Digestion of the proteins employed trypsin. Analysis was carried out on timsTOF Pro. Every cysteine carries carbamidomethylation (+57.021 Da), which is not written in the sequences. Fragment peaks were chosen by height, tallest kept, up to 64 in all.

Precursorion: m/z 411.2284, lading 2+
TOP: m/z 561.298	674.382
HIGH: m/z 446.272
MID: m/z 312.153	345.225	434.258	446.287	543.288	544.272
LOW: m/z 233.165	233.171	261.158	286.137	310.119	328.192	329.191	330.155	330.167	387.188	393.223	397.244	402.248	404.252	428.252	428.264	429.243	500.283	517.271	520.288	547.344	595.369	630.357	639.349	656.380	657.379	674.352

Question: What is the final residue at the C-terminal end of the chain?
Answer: Residue: arginine (R).

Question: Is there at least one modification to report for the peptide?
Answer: No, none to report.

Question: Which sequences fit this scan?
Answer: FLDTLGR (secure)

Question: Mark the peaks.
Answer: a2 = 233.17; b2 = 261.16; internal LDT-H2O = 312.15; internal LDT = 330.17; y3 = 345.23; internal DTLG = 387.19; y4-H2O = 428.26; y4-NH3 = 429.24; y4 = 446.27; y5-H2O = 543.29; y5-NH3 = 544.27; y5 = 561.30; y6 = 674.38